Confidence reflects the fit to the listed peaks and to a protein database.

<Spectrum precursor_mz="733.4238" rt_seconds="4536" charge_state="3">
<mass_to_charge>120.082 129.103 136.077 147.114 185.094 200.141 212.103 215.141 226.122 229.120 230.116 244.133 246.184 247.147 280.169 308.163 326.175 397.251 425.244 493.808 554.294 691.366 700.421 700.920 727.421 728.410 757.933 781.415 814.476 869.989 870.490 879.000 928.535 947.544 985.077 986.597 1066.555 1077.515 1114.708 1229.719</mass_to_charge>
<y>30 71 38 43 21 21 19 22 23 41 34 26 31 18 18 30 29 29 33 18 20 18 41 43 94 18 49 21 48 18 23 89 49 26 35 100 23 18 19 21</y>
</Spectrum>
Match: QTLVELDGIDKPTNTLTLVK
Reliability: near certain, 99%
PTMs: none | Molecular formula: C97H168N24O33 | Backbone bonds with an ion: 10 of 19
Peak annotations: 129.103 is y1-H2O+; 147.114 is y1+; 212.103 is b2-H2O+; 215.141 is int. TL; 229.120 is int. VE; 230.116 is b2+; 244.133 is int. DK; 246.184 is y2+; 326.175 is b3-NH3+; 425.244 is b4-NH3+; 493.808 is y9++; 554.294 is b5-NH3+; 700.421 is y13++; 700.920 is y13++ M+1; 727.421 is precursor-H2O+++; 757.933 is y14++; 781.415 is b7-H2O+; 814.476 is y15++; 869.989 is y16-H2O++; 870.490 is y16-NH3++; 879.000 is y16++; 928.535 is y17++; 985.077 is y18++; 986.597 is y9+; 1066.555 is b10-H2O+; 1229.719 is y11+

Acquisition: Protease: trypsin. Precursors were fragmented using HCD; instrument: Orbitrap Fusion.